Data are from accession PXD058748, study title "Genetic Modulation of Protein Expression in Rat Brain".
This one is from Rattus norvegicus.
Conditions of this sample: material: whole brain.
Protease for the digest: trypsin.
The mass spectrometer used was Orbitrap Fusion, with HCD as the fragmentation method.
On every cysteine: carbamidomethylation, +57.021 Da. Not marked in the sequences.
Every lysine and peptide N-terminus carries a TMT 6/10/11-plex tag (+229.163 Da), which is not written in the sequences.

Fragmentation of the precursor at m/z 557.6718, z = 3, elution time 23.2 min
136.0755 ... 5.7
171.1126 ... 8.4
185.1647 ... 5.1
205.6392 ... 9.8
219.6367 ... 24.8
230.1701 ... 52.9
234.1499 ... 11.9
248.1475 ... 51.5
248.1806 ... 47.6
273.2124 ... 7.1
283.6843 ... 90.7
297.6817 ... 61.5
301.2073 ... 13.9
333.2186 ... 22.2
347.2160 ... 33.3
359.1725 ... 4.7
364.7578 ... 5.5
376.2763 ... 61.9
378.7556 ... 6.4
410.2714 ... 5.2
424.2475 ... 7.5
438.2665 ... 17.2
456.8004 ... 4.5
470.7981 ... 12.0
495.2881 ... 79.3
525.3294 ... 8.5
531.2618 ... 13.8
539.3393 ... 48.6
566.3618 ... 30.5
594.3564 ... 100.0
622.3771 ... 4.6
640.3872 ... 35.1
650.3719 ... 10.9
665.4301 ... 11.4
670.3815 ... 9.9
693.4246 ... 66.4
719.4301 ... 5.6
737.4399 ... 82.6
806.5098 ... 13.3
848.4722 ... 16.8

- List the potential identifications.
  - AHGVVIQPTYK, probability 99%

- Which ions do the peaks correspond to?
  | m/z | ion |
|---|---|
| 136.0755 | imm Y |
| 219.6367 | b(2)++ |
| 230.1701 | intact tag |
| 248.1475 | b(3)++ |
| 273.2124 | a(1) |
| 297.6817 | b(4)++ |
| 301.2073 | b(1) |
| 347.2160 | b(5)++ |
| 376.2763 | y(1) |
| 410.2714 | a(2) |
| 424.2475 | y(5)-H2O++ |
| 438.2665 | b(2) |
| 495.2881 | b(3) |
| 539.3393 | y(2) |
| 566.3618 | a(4) |
| 594.3564 | b(4) |
| 622.3771 | y(3)-H2O |
| 640.3872 | y(3) |
| 665.4301 | a(5) |
| 693.4246 | b(5) |
| 719.4301 | y(4)-H2O |
| 737.4399 | y(4) |
| 806.5098 | b(6) |
| 848.4722 | y(5)-NH3 |